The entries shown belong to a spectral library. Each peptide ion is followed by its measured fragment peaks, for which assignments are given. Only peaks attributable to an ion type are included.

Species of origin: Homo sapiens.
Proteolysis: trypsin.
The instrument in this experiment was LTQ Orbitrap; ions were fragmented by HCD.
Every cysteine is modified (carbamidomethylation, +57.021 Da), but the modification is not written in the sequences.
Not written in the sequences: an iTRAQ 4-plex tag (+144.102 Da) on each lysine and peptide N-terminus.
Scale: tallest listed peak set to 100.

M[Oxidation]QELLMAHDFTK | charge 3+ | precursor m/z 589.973
peak 110.0711 47 [immonium H]
peak 120.0806 16 [immonium F]
peak 274.1870 7 [y1-NH3]
peak 291.2149 100 [y1]
peak 392.2632 45 [y2]
peak 396.2127 11 [y5++]
peak 485.2502 11 [b3-CH4SO]
peak 539.3335 43 [y3]
peak 549.2482 7 [b3]
peak 568.6414 8 [precursor-CH4SO+++]
peak 568.9719 9 [precursor-CH4SO+++ isotope]
peak 598.3328 7 [b4-CH4SO]
peak 654.3610 35 [y4]
peak 662.3327 19 [b4]
peak 711.4211 9 [b5-CH4SO]
peak 775.4167 15 [b5]
peak 791.4174 10 [y5]
Estimated probability: 99%

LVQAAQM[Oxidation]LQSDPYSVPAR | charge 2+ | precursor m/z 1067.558
peak 136.0750 26 [immonium Y]
peak 145.1076 32 [whole tag]
peak 158.0917 16 [y1-NH3]
peak 175.1188 53 [y1]
peak 258.1940 21 [b1]
peak 343.2080 66 [y3]
peak 442.2757 24 [y4]
peak 457.3268 16 [a3]
peak 485.3214 92 [b3]
peak 529.3107 12 [y5]
peak 556.3580 49 [b4]
peak 627.3942 24 [b5]
peak 755.4536 21 [b6]
peak 789.4229 100 [y7]
Estimated probability: 99%